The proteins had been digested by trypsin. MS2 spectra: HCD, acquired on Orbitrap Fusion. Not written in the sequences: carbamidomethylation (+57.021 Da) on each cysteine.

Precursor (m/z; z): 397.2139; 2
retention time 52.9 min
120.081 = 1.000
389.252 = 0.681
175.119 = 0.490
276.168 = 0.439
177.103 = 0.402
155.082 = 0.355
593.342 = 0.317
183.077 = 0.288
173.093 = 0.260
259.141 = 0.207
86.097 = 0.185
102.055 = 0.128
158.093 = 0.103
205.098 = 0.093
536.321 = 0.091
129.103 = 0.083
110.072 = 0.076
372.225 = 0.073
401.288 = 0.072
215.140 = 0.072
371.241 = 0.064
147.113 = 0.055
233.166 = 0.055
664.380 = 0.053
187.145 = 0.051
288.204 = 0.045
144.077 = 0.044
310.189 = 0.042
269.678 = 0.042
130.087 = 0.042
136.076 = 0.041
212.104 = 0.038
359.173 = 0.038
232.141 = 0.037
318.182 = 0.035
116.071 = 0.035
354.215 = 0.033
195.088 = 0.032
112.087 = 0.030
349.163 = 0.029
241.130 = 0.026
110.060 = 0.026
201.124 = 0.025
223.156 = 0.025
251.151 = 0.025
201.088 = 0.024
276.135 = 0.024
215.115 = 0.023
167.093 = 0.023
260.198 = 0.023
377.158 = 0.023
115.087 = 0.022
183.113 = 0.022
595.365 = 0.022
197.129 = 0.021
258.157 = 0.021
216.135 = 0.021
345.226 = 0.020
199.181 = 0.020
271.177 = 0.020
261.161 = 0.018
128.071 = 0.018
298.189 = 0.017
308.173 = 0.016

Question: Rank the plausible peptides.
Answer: EAGFLTR
Confidence: 0.99

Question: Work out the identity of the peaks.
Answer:
175.12,y1
276.17,y2
389.25,y3
536.32,y4
593.34,y5
664.38,y6
201.09,b2
158.09,y1-17
258.16,y2-18
259.14,y2-17
371.24,y3-18
372.23,y3-17
183.08,b2-18
102.06,a1
173.09,a2
177.10,internal-GF-28
187.15,internal-LT-28
197.13,internal-LT-18
205.10,internal-GF
215.14,internal-LT
233.17,internal-FL-28
261.16,internal-FL
276.14,internal-AGF
318.18,internal-GFL
86.10,Imm-L/I
112.09,Imm-R-17
120.08,Imm-F

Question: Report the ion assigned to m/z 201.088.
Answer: m/z 201.088 is due to b2, that is, the first 2 residues (EA), charge 1+.

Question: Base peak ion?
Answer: The annotation at m/z 120.081 is Imm-F, which stands for the immonium ion of phenylalanine.